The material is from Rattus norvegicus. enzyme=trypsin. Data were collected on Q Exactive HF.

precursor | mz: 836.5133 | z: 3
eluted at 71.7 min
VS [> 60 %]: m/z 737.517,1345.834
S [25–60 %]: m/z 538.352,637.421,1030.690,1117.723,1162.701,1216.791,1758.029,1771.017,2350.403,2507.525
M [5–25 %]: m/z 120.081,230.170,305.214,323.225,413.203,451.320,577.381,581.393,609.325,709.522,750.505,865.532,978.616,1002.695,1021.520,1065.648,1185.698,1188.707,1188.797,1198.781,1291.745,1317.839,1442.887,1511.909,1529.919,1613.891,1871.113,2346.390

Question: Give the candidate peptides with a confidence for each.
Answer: [TMTpro]-K[TMTpro]PPVSVEPSLDIVSK[TMTpro]
Certainty: 99%

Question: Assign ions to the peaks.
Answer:
| m/z | ion |
|---|---|
| 1345.834 | b7 |
| 737.517 | b1 |
| 538.352 | y2 |
| 1162.701 | y8 |
| 1758.029 | b11 |
| 637.421 | y3 |
| 1771.017 | y14 |
| 2507.525 | parent |
| 1117.723 | b5 |
| 1216.791 | b6 |
| 1030.690 | b4 |
| 865.532 | y5 |
| 750.505 | y4 |
| 609.325 | int PPVSVE |
| 451.320 | y1 |
| 1529.919 | b9 |
| 413.203 | int SVEP |
| 1188.797 | a6 |
| 1317.839 | a7 |
| 709.522 | a1 |
| 1002.695 | a4 |
| 305.214 | whole tag |
| 1871.113 | b12 |
| 1291.745 | y9 |
| 1198.781 | b6-H2O |
| 1442.887 | b8 |
| 1065.648 | y7 |
| 1511.909 | b9-H2O |
| 978.616 | y6 |

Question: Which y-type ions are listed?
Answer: y1, y2, y3, y4, y5, y6, y7, y8, y9 and y14.

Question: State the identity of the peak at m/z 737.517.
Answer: m/z 737.517 is identified as b1, representing the first residue (K), charge 1+.

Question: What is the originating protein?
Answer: Ribosome-binding protein 1 (Rrbp1, F1M853), residues 1146 to 1160.